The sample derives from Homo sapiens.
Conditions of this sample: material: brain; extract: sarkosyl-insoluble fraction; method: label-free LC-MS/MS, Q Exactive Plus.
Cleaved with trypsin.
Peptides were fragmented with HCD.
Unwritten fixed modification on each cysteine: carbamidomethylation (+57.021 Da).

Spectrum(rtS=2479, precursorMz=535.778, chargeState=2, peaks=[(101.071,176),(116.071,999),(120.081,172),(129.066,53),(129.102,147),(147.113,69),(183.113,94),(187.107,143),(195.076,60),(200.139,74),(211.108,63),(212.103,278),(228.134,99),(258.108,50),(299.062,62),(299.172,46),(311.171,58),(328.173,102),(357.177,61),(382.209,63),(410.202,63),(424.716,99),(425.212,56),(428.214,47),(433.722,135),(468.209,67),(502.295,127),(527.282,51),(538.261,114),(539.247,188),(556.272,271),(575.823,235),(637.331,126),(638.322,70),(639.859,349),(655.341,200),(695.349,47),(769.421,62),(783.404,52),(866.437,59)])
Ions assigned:
y1 116.071
y2 187.107
b2 228.134
b3 357.177
b5 556.272
b6 655.341
b7 783.404
b2-NH3 211.108
b4-NH3 468.209
b5-H2O 538.261
b5-NH3 539.247
b6-H2O 637.331
b8-H2O 866.437
a1 101.071
a2 200.139
internal EQ 258.108
internal QAV 299.172
internal VEQA 428.214
Best hit: QVEQAVQTAP
How sure: 0.99
Calculated mass: 1069.5404 Da; Matched intensity: 54%; Backbone bonds with an ion: 7 of 9; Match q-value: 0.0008; Species: Homo sapiens; Neutral mass: 1069.541 Da; Residues the ladder does not order: Q1-V2, Q4-A5